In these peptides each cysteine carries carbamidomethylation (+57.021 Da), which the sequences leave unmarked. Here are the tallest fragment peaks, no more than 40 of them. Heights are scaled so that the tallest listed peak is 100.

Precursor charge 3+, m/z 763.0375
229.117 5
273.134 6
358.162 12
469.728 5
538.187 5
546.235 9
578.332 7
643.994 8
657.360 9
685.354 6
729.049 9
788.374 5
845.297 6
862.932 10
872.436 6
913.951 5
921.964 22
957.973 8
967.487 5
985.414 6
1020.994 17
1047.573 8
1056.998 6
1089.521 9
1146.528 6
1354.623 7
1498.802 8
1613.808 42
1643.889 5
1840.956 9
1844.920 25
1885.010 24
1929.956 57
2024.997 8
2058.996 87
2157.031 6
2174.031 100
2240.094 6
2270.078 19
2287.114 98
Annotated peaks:
- 578.33: y5
- 1047.57: y9
- 1498.80: y12
- 1613.81: y13
- 921.96: y15^2+
- 1929.96: y16
- 643.99: y16^3+
- 2059.00: y17
- 2174.03: y18
- 229.12: b2
- 358.16: b3
- 546.24: b5
- 862.93: y14-17^2+
- 1020.99: y17-18^2+
- 2287.11: p
Proposed sequence: IN[Deamidated]ESTQN[Deamidated]WHQLENIGNFIK (0.60); or IN[Deamidated]ESTQNWHQ[Deamidated]LENIGNFIK (0.25); or IN[Deamidated]ESTQNWHQLEN[Deamidated]IGNFIK (0.10)
Positional isomers that this scan does not fully resolve.
Neutral mass: 2286.091 Da

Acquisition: This one is from Homo sapiens. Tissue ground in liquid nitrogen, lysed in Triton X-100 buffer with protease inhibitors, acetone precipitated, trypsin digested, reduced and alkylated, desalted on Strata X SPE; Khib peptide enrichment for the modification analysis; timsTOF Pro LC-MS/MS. Proteolytic enzyme: trypsin. MS/MS acquired on timsTOF Pro. Multiply charged fragments may be listed at their singly charged m/z, since the data were charge-deconvoluted.